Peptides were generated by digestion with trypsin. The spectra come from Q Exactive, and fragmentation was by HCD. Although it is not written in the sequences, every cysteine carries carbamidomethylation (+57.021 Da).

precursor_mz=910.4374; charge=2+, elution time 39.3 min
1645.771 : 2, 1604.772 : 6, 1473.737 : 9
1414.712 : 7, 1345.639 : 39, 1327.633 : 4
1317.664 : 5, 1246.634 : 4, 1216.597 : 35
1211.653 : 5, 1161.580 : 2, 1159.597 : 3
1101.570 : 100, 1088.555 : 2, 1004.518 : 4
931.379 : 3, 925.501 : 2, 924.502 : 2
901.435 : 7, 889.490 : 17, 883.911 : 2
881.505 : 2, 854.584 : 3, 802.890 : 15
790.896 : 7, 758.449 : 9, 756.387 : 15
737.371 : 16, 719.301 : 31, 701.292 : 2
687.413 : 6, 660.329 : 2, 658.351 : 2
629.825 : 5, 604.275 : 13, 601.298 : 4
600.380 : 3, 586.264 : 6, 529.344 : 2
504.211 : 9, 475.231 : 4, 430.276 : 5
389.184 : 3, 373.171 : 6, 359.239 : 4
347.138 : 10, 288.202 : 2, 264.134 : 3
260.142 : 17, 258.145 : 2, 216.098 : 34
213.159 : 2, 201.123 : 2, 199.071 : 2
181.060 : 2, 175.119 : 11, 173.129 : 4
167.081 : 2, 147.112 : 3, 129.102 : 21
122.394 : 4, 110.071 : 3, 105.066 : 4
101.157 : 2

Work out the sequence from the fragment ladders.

Precursor m/z 910.4374 at 2+ works out to 1818.860 Da neutral mass.

y series, read from the C-terminus, starting from water plus a proton (19.018):
y1 175.119: +156.101 = R
y2 288.202: +113.083 = L/I
y3 359.239: +71.037 = A
y4 430.276: +71.037 = A
y5 529.344: +99.068 = V
y6 600.380: +71.036 = A
y7 687.413: +87.033 = S
y8 758.449: +71.036 = A
y9 889.490: +131.041 = M
y10 1004.518: +115.028 = D
y11 1101.570: +97.052 = P
y12 1216.597: +115.027 = D
y13 1345.639: +129.042 = E
y14 1473.737: +128.098 = K
y15 1604.772: +131.035 = M
Going from the last y ion to the whole peptide (MH+): 215.10 = a gap that fits N + T, or Q + S (order open)

From the N-terminus, the b series, with one proton (1.007) as its origin:
b2 216.098: +215.091 = a gap that fits N + T, or Q + S (order open)
b3 347.138: +131.040 = M
b4 475.231: +128.093 = K
b5 604.275: +129.044 = E
b6 719.301: +115.026 = D
b8 931.379: +212.078 = a gap that fits D + P (order open)

Partial sequence: [gap 215.091]MKEDPDMASAVAALR. L is written for L/I.

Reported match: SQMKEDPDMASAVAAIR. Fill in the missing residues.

Gap 215.091 -> SQ (215.091)
The whole peptide comes to 1818.860 Da, against 1818.860 measured.

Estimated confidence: 0.99
Fragment ions: 175.119 [y1], 288.202 [y2], 359.239 [y3], 430.276 [y4], 529.344 [y5], 600.380 [y6], 687.413 [y7], 758.449 [y8], 889.490 [y9], 1004.518 [y10], 1101.570 [y11], 1216.597 [y12], 1345.639 [y13], 1473.737 [y14], 737.371 [y14++], 1604.772 [y15], 802.890 [y15++], 216.098 [b2], 347.138 [b3], 475.231 [b4], 604.275 [b5], 719.301 [b6], 931.379 [b8], 1327.633 [y13-H2O], 199.071 [b2-NH3], 586.264 [b5-H2O], 701.292 [b6-H2O], 901.435 [parent-H2O++], 258.145 [internal-KE], 260.142 [internal-MK], 373.171 [internal-KED], 389.184 [internal-MKE], 504.211 [internal-MKED]